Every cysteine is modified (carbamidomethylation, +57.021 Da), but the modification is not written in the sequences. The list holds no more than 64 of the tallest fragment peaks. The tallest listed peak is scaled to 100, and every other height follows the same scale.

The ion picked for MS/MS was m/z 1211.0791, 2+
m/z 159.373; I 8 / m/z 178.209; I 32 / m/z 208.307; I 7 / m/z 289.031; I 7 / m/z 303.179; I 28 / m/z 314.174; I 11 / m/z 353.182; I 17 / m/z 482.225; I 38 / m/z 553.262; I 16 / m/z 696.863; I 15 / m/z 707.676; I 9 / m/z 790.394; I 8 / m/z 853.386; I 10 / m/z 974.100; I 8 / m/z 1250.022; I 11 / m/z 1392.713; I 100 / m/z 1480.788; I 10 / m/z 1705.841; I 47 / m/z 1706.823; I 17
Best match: (pyro)-QQIEAYPSEPPAILEEQPDQR
Confidence in the match: 90%
Error: -2.5 ppm | Matched intensity: 68% | From protein: SWI/SNF-related matrix-associated actin-dependent regulator of chromatin subfamily B member 1-A isoform X1 (LOC113503098, A0A7E5WKR5) | Protein positions: 230-250 | Species: Trichoplusia ni | Order taken from the database: Q1-I3, P7-E9, P10-D19, Q20-R21
Peak labels:
303.179 y2
314.174 internal IEA
353.182 b3
482.225 b4
553.262 b5
696.863 y12(2+)
1392.713 y12
1705.841 y15

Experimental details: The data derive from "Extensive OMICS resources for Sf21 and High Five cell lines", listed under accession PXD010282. The study's record names Spodoptera frugiperda and Trichoplusia ni. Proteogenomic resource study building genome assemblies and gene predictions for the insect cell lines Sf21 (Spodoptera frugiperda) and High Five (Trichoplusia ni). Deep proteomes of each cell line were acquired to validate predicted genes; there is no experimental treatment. The proteins underwent trypsin digestion. Charge deconvolution was applied to those fragments whose charge was readable.